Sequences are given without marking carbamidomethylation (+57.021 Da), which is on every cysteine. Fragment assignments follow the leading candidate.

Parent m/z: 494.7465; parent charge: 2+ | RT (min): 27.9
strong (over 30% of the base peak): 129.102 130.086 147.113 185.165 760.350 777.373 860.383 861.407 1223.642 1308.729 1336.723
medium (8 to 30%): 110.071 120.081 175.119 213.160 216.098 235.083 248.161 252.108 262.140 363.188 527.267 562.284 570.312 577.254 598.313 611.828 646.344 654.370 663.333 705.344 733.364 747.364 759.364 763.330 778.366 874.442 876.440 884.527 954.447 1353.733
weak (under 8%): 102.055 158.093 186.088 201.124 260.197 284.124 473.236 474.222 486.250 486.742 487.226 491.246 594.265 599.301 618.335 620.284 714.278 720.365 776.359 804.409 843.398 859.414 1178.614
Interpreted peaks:
y1-18	129.102
y1	147.113
y1-17	130.086
b2	252.108
imm. F	120.081
y7	874.442
imm. H	110.071
b2-17	235.083
y2	248.161
b5	594.265
Best hit: NHQDVFTK (90%)
Molecular formula: C43H65N13O14
Theoretical neutral mass: 987.4774 Da
Backbone bonds with an ion: 5 of 7
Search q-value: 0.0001
Protein: Fumarylacetoacetase (g.19006, A0A1B6GHF3)
Residues: 58-65
Neutral mass: 987.478 Da
Residues the ladder does not order: Q3-V5
Probable co-eluting peptide: IVNTAQTDK/2 at m/z 495.27, with b2 213.160, y2 262.140, y3 363.188, y4 491.246, y5 562.284, y6 663.333, y7 777.373, y8 876.440

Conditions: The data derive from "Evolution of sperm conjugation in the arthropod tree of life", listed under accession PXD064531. Experimental condition: organism: Cuerna striata; material: spermatostyles (pooled from several males); extract: SDS-PAGE gel slice, in-gel tryptic digest; fraction: gel slice 2. Proteins were digested with trypsin. Spectra were acquired on Orbitrap Fusion Lumos.